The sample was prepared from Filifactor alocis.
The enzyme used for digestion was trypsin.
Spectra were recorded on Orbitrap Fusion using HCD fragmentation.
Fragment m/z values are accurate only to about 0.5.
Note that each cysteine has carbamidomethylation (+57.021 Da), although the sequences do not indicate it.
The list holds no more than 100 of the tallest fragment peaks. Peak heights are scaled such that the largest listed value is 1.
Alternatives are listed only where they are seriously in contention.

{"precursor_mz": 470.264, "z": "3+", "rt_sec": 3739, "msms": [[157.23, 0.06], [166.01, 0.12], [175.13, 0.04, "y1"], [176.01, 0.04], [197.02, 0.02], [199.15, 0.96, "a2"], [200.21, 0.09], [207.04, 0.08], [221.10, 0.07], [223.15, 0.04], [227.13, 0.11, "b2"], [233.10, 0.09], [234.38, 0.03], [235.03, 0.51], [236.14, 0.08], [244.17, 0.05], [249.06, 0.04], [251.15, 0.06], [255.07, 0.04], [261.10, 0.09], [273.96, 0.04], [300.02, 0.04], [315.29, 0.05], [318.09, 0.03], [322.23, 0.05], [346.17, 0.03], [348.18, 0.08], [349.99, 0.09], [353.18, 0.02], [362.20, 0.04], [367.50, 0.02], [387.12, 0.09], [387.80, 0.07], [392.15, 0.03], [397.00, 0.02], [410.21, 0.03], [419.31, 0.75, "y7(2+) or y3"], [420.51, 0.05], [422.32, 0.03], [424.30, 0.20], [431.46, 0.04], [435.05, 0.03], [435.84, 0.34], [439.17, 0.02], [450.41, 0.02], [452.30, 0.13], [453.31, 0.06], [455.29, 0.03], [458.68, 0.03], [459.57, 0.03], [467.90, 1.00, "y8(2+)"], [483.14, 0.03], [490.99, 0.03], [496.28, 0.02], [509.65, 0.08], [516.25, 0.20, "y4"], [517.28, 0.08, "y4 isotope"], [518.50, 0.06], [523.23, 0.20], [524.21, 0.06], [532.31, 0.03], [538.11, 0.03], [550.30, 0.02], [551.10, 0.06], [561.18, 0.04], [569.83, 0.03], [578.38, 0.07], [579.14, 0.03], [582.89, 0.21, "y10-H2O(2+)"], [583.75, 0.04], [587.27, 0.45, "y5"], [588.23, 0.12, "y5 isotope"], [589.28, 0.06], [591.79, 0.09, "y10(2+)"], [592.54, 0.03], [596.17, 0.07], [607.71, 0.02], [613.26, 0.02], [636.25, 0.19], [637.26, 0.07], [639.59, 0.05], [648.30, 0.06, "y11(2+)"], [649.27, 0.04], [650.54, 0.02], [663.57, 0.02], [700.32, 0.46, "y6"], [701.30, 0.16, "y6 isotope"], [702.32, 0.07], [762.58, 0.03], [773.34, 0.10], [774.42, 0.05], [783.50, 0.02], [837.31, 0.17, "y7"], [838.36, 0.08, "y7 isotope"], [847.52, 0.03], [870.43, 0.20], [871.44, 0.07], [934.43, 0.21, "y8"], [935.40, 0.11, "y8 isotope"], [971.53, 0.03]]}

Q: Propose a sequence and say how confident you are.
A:
1) IIFTPHLAPM[Oxidation]PR 0.99

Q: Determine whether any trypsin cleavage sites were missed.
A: No site was missed.

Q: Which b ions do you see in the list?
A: b2.

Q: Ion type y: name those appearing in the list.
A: y1, y4, y5, y6, y7, y8, y10 and y11.